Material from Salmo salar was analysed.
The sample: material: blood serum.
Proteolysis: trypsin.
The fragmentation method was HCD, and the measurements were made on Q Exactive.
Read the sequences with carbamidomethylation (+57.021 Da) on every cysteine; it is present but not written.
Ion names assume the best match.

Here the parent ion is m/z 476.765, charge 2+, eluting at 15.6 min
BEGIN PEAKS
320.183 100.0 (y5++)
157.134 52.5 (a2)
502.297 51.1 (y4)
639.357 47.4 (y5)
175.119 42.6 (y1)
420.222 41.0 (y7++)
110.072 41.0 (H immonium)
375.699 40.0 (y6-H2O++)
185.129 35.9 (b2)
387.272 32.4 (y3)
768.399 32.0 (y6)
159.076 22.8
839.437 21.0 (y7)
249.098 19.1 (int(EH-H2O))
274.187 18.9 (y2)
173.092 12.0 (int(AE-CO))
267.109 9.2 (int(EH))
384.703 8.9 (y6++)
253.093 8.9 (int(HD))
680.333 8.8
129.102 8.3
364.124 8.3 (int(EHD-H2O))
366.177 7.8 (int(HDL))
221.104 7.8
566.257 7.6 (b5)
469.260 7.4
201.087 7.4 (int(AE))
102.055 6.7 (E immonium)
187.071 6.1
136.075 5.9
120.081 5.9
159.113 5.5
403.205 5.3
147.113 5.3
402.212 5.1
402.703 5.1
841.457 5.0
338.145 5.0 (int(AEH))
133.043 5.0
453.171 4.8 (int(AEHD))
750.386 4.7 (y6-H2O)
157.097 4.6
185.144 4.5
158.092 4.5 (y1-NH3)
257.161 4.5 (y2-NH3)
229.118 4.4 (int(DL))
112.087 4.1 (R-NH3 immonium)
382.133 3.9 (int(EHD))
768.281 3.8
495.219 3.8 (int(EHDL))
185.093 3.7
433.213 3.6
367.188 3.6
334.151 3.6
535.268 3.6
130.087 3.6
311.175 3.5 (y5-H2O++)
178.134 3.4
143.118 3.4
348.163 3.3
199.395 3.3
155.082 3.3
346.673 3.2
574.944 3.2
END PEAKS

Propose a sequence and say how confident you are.
LAEHDLVR, probability 0.99

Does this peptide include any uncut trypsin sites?
Zero missed sites.

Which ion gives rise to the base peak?
The peak at m/z 320.183 belongs to y5++, i.e. the last 5 residues (HDLVR), charge 2+.

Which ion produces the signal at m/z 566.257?
m/z 566.257 is b5: the first 5 residues (LAEHD), charge 1+.